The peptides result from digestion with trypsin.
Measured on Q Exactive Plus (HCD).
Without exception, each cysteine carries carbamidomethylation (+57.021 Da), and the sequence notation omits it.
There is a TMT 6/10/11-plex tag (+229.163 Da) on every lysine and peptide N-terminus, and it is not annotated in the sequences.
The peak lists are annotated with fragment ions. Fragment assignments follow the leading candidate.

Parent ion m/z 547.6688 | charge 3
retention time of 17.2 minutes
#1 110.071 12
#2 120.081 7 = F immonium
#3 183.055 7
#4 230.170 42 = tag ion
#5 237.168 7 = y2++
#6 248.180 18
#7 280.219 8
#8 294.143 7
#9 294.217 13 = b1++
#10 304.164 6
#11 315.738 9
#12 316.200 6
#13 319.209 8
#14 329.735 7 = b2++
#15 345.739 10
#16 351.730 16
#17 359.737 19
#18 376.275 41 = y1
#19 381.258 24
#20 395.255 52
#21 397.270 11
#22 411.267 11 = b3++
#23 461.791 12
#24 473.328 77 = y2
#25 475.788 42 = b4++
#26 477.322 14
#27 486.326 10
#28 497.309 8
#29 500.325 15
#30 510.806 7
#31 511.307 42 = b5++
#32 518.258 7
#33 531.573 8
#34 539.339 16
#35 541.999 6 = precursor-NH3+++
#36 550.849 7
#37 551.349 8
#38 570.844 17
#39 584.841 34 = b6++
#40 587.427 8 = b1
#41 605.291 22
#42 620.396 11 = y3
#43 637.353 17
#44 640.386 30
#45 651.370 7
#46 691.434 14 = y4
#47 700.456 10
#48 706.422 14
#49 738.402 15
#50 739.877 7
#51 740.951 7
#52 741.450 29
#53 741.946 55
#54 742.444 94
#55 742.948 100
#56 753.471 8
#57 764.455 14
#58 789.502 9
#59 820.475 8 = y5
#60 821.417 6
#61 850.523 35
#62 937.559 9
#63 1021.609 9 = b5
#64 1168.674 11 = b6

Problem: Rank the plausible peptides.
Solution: KAYEAFPK
P(correct): 99%
Next best: -
Probably mixed in: KMAPITYK (3+, m/z 547.01): y2 539.339, y3 640.386, y4 753.471, b3 789.502, y5 850.523